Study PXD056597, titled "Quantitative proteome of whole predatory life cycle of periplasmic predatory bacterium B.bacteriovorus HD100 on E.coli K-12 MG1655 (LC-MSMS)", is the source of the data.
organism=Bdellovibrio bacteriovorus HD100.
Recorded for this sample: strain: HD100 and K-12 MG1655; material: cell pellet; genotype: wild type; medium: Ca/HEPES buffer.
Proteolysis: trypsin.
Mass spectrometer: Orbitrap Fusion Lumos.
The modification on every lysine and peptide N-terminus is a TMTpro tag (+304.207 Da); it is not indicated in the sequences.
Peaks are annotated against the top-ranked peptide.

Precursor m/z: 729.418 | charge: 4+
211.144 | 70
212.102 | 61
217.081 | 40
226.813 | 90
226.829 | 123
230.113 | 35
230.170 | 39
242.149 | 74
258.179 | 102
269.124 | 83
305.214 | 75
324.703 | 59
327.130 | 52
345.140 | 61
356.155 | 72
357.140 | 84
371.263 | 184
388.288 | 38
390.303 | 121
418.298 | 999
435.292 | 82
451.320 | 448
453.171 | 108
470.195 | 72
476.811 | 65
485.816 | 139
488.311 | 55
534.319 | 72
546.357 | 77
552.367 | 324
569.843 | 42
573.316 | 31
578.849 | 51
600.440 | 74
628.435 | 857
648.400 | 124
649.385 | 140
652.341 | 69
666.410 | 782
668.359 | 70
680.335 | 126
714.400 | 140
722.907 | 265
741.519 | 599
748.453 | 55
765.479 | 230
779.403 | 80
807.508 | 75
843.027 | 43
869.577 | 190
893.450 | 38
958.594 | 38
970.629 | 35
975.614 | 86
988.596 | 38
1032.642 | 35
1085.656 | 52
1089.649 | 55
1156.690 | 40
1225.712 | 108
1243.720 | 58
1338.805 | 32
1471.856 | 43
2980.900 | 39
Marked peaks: 451.320 -> y1 +K; 552.367 -> y2 +T; 666.410 -> y3 +N; 765.479 -> y4 +V; 975.614 -> y6 +PL; 488.311 -> y6++; 1032.642 -> y7 +G; 1089.649 -> y8 +G; 722.907 -> y12++; 418.298 -> b1 +I; 628.435 -> b3 +PL; 741.519 -> b4 +L; 869.577 -> b5 +Q; 970.629 -> b6 +T; 1085.656 -> b7 +D; 1156.690 -> b8 +A; 1243.720 -> b9 +S; 648.400 -> y3-H2O; 649.385 -> y3-NH3; 324.703 -> y3-H2O++; 748.453 -> y4-NH3; 958.594 -> y6-NH3; 714.400 -> y12-NH3++; 1225.712 -> b9-H2O; 1338.805 -> b10-H2O; 390.303 -> a1; 600.440 -> a3; 211.144 -> int PL; 212.102 -> int NP; 217.081 -> int TD; 230.113 -> int QT; 242.149 -> int LQ; 269.124 -> int NPG; 327.130 -> int QTD-H2O; 345.140 -> int QTD; 356.155 -> int PGNS; 668.359 -> int PLLQTD; 305.214 -> whole tag
Likeliest peptide: IPLLQTDASINPGNSGGPLVNTK
Conf.: high
Not ruled out: IPLIQTDASINPGNSGGPLVNTK - very low
Calculated monoisotopic mass: 2913.6421 Da; Bonds covered: 16 of 22; Precursor neutral mass: 2913.643 Da; Order not fixed by the main ion series: P2-L3, I10-N11, P12-S15, P18-L19